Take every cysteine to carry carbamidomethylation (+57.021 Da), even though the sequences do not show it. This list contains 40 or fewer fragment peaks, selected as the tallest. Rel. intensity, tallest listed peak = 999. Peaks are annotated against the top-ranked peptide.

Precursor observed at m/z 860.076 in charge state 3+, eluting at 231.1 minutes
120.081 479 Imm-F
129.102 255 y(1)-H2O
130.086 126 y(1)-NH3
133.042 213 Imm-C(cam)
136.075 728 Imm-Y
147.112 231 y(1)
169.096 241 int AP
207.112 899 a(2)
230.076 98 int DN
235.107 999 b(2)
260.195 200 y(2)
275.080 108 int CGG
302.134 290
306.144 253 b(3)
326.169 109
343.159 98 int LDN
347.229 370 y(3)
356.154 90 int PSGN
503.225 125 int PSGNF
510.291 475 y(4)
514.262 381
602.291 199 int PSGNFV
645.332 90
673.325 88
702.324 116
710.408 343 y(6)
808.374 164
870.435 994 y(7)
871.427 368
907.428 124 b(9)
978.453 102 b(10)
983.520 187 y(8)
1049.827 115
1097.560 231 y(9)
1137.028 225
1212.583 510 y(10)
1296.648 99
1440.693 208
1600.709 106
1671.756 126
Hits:
  AYAPSGNFVACGGLDNICSIYSLK isolated at M+1 (0.90)
Mods: only the fixed ones; Bond coverage: 13 of 23; Stretches of unproven order: A1-Y2, P4-V9, C11-L14, S19-I20

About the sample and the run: Sample species: Homo sapiens. Experimental condition: fraction: 03. Fragmentation was carried out by HCD.